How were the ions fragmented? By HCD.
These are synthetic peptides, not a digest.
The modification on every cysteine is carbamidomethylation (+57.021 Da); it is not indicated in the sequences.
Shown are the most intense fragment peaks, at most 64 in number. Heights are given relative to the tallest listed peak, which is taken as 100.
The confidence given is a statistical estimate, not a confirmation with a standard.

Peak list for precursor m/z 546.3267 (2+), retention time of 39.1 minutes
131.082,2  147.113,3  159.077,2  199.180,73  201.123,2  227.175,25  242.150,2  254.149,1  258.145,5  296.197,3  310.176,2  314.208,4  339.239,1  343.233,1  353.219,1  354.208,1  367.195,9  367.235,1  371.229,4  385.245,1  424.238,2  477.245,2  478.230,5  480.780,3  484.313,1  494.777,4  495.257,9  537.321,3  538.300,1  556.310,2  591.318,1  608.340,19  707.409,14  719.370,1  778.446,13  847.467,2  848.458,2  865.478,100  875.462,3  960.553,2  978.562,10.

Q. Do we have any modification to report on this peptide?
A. None to report.

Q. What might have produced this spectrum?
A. LLSAVLQGYK
How sure: 0.99

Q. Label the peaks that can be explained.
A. 131.082 is int SA-CO, 147.113 is y1+, 159.077 is int SA, 199.180 is a2+, 201.123 is int LS, 227.175 is b2+, 242.150 is int LQ, 258.145 is int SAV, 296.197 is b3-H2O+, 310.176 is y2+, 314.208 is b3+, 354.208 is y6++, 367.195 is y3+, 367.235 is b4-H2O+, 371.229 is int LSAV, 385.245 is b4+, 424.238 is y8-H2O++, 477.245 is y4-H2O+, 478.230 is y4-NH3+, 480.780 is y9-H2O++, 484.313 is b5+, 495.257 is y4+, 537.321 is precursor-H2O++, 591.318 is y5-NH3+, 608.340 is y5+, 707.409 is y6+, 778.446 is y7+, 847.467 is y8-H2O+, 848.458 is y8-NH3+, 865.478 is y8+, 960.553 is y9-H2O+, 978.562 is y9+

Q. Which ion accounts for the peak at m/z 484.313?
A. The peak at m/z 484.313 comes from b5+, that is, the first 5 residues (LLSAV), charge 1+.